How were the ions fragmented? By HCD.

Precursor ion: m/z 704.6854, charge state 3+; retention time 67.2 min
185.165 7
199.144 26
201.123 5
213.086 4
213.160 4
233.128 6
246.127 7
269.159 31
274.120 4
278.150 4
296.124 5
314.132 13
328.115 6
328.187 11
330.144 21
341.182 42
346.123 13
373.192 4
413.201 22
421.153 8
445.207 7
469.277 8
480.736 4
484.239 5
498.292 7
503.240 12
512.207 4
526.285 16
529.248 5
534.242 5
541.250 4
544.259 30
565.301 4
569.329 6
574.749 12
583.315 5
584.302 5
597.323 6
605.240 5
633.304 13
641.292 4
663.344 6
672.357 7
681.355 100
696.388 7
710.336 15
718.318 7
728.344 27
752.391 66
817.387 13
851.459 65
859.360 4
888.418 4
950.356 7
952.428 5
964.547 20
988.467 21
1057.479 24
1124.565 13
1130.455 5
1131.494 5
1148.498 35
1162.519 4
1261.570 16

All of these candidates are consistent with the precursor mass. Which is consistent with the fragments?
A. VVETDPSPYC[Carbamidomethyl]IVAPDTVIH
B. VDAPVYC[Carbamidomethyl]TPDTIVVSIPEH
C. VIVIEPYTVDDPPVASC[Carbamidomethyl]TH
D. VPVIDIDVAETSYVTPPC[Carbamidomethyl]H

Select A (VVETDPSPYC[Carbamidomethyl]IVAPDTVIH).

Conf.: 0.99
Peak annotations:
ion	m/z
y6	681.355
y7	752.391
y8	851.459
y6++	341.182
b10	1148.498
y2	269.159
b5	544.259
b7	728.344
b2	199.144
internal PDTV	413.201
b9	988.467
y9	964.547
b11	1261.570
internal PDTVI	526.285
b7-H2O	710.336
internal TDP	314.132
y10	1124.565
internal PYC[Carbamidomethyl]IV	633.304
internal ETD	346.123
b3	328.187
internal PYC[Carbamidomethyl]	421.153
y4	469.277
internal C[Carbamidomethyl]I-CO	246.127
internal IV-CO	185.165
internal PSPYC[Carbamidomethyl]I	718.318
internal PSPY	445.207
internal ETD-H2O	328.115
y6-H2O	663.344
internal PSPYC[Carbamidomethyl]	605.240
y5	584.302
internal TDP-H2O	296.124
internal TV	201.123
internal IV	213.160
internal DP	213.086
internal C[Carbamidomethyl]IV	373.192
internal C[Carbamidomethyl]I	274.120